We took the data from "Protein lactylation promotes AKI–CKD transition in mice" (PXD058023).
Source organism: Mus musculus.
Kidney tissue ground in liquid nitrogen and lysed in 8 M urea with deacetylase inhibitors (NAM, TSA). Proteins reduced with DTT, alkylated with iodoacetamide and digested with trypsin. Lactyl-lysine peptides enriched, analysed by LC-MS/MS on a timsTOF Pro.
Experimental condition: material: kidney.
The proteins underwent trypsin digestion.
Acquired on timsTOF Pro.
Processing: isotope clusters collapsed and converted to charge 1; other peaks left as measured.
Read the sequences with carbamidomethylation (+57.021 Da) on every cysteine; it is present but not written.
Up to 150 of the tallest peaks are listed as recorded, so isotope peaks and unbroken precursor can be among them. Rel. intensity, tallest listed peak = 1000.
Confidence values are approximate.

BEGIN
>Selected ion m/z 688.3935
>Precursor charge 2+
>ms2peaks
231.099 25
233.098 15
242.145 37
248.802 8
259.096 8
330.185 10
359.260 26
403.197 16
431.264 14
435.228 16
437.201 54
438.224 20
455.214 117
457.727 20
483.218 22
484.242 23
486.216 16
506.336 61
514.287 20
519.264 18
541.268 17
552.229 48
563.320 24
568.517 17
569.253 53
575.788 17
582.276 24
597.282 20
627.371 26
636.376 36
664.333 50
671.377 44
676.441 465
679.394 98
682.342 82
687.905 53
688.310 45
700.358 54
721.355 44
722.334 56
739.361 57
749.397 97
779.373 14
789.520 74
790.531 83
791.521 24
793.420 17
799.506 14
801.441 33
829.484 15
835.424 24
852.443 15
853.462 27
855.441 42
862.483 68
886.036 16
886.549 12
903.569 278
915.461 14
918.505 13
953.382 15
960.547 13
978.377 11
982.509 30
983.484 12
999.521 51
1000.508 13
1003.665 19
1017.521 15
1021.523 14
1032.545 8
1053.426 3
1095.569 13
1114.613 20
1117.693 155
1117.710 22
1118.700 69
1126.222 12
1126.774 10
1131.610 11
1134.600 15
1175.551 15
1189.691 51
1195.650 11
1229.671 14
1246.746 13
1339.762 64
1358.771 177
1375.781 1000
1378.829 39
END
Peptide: EEK[hydroxyisobutyryl]NLGLFIVK - 0.90
Elemental formula: C64H106N14O19
Backbone bonds with an ion: 8 of 10
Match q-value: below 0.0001
Protein: CCA tRNA nucleotidyltransferase 1, mitochondrial (Trnt1, Q8K1J6)
Observed mass: 1374.772 Da
Order taken from the database: G6-L7, I9-V10
Labelled peaks: 359.26 (y3) | 506.34 (y4) | 676.44 (y6) | 789.52 (y7) | 903.57 (y8) | 1117.69 (y9) | 1246.75 (y10) | 259.10 (b2) | 700.36 (b5) | 1017.52 (b8) | 1229.67 (b10) | 886.55 (y8-17) | 455.21 (b3-18) | 569.25 (b4-18) | 682.34 (b5-18) | 739.36 (b6-18) | 852.44 (b7-18) | 999.52 (b8-18) | 1000.51 (b8-17) | 231.10 (a2) | 679.39 (precursor-18(2+)) | 1375.78 (precursor) | 431.26 (int(LGLF)) | 1118.70 (y9+i)